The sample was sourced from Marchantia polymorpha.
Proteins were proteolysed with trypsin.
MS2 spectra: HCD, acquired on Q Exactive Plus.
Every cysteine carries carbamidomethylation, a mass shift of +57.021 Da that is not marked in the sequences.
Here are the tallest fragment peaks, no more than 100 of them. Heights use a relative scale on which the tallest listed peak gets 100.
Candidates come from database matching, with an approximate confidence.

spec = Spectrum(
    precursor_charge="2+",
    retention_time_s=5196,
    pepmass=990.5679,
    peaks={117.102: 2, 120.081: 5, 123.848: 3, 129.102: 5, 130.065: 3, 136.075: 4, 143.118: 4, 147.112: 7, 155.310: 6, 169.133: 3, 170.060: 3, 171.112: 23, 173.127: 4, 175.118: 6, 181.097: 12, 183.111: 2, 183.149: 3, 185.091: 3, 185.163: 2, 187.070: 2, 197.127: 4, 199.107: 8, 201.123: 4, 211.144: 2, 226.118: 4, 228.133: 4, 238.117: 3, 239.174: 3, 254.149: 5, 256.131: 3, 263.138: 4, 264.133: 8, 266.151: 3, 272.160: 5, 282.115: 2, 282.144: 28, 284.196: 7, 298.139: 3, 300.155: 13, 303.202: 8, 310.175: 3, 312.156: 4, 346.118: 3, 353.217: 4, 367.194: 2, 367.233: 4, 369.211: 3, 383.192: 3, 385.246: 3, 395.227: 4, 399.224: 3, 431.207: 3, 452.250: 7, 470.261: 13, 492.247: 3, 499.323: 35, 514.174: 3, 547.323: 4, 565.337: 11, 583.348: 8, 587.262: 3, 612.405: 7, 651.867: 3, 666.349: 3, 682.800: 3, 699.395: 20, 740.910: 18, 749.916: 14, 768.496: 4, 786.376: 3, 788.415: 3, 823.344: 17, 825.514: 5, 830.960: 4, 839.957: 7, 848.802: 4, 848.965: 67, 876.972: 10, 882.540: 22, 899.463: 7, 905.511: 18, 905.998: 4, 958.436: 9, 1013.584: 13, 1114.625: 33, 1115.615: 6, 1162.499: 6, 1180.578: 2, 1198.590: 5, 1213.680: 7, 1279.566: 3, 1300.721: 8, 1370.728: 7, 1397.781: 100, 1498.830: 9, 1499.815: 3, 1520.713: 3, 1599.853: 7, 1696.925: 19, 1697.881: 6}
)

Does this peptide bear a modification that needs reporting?
None to report.

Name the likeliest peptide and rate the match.
VALPTTPSVTMGGGVLPVGVK
ID confidence: 99%

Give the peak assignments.
1397.781 y_15+ | 848.965 y_18++ | 499.323 y_5+ | 1114.625 y_12+ | 282.144 int PTT-H2O | 171.112 b_2+ | 882.540 y_10+ | 699.395 y_15++ | 1696.925 y_18+ | 905.511 y_19++ | 740.910 y_16-H2O++ | 749.916 y_16++ | 1013.584 y_11+ | 300.155 int PTT | 181.097 int PT-H2O | 565.337 b_6-H2O+ | 1498.830 y_16+ | 583.348 b_6+ | 199.107 int PT | 1300.721 y_14+ | 303.202 y_3+ | 147.112 y_1+ | 612.405 y_6+ | 284.196 b_3+ | 1213.680 y_13+ | 839.957 y_18-H2O++ | 129.102 y_1-H2O+ | 825.514 y_9+ | 254.149 int PVG | 367.233 int GVLP | 143.118 a_2+ | 353.217 int PVGV | 173.127 int VT-CO | 768.496 y_8+ | 201.123 int VT | 197.127 int PV | 169.133 int PV-CO | 183.149 int LP-CO | 385.246 y_4-NH3+ | 185.091 int PS | 183.111 int VT-H2O | 211.144 int LP

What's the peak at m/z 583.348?
The peak at m/z 583.348 comes from b_6+, that is, the first 6 residues (VALPTT), charge 1+.

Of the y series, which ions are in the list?
y1, y3, y5, y6, y8, y9, y10, y11, y12, y13, y14, y15, y16, y18 and y19.

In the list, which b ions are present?
b2, b3 and b6.

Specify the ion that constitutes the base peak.
m/z 1397.781 corresponds to y_15+, i.e. the last 15 residues (PSVTMGGGVLPVGVK), charge 1+.